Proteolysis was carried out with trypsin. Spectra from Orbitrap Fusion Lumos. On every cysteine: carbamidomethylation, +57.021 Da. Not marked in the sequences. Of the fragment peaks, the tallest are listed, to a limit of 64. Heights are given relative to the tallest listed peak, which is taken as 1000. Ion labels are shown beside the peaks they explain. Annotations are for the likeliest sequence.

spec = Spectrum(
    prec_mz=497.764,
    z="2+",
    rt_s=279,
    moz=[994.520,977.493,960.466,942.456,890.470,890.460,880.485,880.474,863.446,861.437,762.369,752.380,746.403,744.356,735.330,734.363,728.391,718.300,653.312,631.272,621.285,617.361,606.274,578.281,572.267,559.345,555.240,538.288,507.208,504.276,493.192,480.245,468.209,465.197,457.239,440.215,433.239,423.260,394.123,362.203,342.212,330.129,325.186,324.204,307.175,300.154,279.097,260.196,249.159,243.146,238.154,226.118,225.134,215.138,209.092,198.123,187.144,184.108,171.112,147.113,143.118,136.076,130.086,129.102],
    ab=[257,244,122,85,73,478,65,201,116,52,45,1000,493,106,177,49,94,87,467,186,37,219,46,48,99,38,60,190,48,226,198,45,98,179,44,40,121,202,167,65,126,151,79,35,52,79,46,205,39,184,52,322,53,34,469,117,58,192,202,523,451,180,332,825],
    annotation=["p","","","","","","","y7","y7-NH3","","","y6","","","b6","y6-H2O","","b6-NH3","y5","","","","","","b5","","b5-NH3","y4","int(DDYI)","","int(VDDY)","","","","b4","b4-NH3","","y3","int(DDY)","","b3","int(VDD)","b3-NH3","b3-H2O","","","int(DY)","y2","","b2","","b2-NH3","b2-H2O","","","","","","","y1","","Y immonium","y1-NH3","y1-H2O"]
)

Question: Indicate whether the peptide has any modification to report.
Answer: Modifications to report: none.

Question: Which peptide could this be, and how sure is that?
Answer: NKVDDYIK (firm)